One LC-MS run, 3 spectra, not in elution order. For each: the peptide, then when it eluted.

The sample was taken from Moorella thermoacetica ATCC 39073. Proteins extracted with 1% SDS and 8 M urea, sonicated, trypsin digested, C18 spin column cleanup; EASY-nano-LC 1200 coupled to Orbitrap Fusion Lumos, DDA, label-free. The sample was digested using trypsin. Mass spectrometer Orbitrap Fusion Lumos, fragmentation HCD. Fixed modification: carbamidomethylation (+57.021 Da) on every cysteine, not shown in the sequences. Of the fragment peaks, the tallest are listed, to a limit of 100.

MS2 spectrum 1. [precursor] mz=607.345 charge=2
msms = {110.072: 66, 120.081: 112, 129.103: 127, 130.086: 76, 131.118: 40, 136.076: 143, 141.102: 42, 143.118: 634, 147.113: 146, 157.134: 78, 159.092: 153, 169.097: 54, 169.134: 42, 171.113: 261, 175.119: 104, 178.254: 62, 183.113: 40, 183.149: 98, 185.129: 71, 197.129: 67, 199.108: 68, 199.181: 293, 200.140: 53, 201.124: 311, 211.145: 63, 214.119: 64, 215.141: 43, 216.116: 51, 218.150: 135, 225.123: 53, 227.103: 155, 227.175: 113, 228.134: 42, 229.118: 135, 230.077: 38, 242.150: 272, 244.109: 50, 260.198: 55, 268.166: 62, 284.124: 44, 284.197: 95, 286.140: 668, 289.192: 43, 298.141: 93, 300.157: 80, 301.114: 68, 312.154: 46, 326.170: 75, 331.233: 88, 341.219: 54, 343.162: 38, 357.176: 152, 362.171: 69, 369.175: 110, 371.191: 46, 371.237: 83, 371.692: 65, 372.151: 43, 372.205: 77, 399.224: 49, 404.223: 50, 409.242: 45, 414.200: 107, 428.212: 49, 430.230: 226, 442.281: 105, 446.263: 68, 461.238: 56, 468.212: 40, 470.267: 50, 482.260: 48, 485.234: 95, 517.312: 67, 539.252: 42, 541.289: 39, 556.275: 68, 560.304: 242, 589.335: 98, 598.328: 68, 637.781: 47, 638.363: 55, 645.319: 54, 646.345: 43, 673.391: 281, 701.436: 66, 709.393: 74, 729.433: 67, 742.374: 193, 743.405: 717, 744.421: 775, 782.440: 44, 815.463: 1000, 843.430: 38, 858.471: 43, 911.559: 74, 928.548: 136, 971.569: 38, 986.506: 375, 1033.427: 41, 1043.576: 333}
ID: GIDIAAINDALK, 99%
Assignments:
* 129.103 = y1-18
* 130.086 = y1-17
* 143.118 = a2
* 147.113 = y1
* 171.113 = b2
* 260.198 = y2
* 286.140 = b3
* 300.157 = internal-DIA
* 301.114 = internal-NDA
* 331.233 = y3
* 343.162 = internal-IND
* 371.191 = internal-DIAA
* 399.224 = b4
* 414.200 = internal-AIND
* 446.263 = y4
* 560.304 = y5
* 673.391 = y6
* 744.421 = y7
* 815.463 = y8
* 928.548 = y9
* 1043.576 = y10
RT (min): 83.4

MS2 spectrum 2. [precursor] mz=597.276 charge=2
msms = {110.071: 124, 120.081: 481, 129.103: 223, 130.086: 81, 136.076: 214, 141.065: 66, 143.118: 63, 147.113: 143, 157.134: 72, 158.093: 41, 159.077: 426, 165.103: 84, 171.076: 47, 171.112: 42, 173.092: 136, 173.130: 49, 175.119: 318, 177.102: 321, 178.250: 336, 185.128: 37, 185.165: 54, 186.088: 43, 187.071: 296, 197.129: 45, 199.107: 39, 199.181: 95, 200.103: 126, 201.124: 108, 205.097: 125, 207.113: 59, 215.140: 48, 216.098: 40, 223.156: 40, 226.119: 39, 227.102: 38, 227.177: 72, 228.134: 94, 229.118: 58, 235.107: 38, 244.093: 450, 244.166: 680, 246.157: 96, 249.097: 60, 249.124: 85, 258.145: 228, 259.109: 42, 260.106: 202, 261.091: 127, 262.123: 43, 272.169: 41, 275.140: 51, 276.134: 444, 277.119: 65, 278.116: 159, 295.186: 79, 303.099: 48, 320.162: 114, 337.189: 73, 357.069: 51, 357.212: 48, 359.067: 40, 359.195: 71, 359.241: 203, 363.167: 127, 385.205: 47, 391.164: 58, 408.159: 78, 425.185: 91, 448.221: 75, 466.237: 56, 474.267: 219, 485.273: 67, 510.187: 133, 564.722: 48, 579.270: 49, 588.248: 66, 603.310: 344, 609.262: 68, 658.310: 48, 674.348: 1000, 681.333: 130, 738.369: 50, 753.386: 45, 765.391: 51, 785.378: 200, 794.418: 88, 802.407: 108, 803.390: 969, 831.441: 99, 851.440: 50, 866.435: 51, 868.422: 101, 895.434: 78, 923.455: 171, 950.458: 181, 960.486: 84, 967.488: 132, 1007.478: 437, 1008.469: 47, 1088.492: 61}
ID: DAGFQ[Deamidated]AEDIAR, 99%
Assignments:
* 120.081 = Imm-F
* 157.134 = internal-IA-28
* 158.093 = y1-17
* 159.077 = a2
* 175.119 = y1
* 177.102 = internal-GF-28
* 185.128 = internal-IA
* 187.071 = b2
* 201.124 = internal-DI-28
* 205.097 = internal-GF
* 216.098 = a3
* 229.118 = internal-DI
* 244.093 = b3
* 246.157 = y2
* 249.124 = internal-FQ[Deamidated]-28
* 276.134 = internal-AGF
* 277.119 = internal-FQ[Deamidated]
* 359.241 = y3
* 363.167 = a4
* 391.164 = b4
* 474.267 = y4
* 603.310 = y5
* 674.348 = y6
* 785.378 = y7-18
* 803.390 = y7
* 950.458 = y8
* 1007.478 = y9
RT (min): 51.0

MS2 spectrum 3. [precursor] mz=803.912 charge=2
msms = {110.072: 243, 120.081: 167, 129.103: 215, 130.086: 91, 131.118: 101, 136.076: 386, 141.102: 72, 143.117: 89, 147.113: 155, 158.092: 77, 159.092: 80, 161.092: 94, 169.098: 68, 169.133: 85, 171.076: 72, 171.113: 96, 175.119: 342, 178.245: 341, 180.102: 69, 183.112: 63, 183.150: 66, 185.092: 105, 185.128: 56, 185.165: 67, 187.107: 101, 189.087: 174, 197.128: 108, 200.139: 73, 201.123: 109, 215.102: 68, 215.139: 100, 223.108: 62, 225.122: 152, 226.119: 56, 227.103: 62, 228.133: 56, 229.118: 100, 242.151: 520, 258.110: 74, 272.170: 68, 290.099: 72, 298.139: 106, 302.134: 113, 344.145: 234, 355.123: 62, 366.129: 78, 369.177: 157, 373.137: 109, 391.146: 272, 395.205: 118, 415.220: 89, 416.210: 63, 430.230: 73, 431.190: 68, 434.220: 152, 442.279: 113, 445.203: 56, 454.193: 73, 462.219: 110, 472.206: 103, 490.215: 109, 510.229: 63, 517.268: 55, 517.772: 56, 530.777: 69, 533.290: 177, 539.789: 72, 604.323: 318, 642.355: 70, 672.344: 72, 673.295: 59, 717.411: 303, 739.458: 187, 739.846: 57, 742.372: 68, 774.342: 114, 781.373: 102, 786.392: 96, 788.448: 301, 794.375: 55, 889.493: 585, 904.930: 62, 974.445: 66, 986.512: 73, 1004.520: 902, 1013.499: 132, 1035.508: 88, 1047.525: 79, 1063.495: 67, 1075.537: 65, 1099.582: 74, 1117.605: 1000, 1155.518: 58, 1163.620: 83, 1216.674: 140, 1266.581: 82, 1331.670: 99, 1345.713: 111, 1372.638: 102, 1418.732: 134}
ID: TSSDVLDTALAVQMR, 99%
Assignments:
* 143.117 = internal-AV-28
* 158.092 = y1-17
* 161.092 = a2
* 171.076 = b2-18
* 171.113 = internal-AV
* 175.119 = y1
* 185.128 = internal-AL
* 187.107 = internal-DV-28
* 189.087 = b2
* 200.139 = internal-VQ-28
* 201.123 = internal-LD-28
* 215.102 = internal-DV
* 228.133 = internal-VQ
* 229.118 = internal-LD
* 258.110 = b3-18
* 290.099 = internal-SSD
* 302.134 = internal-SDV
* 373.137 = b4-18
* 391.146 = b4
* 415.220 = internal-SDVL
* 416.210 = y3-18
* 434.220 = y3
* 462.219 = a5
* 472.206 = b5-18
* 490.215 = b5
* 533.290 = y4
* 604.323 = y5
* 717.411 = y6
* 788.448 = y7
* 889.493 = y8
* 986.512 = y9-18
* 1004.520 = y9
* 1117.605 = y10
* 1216.674 = y11
* 1418.732 = y13
RT (min): 83.1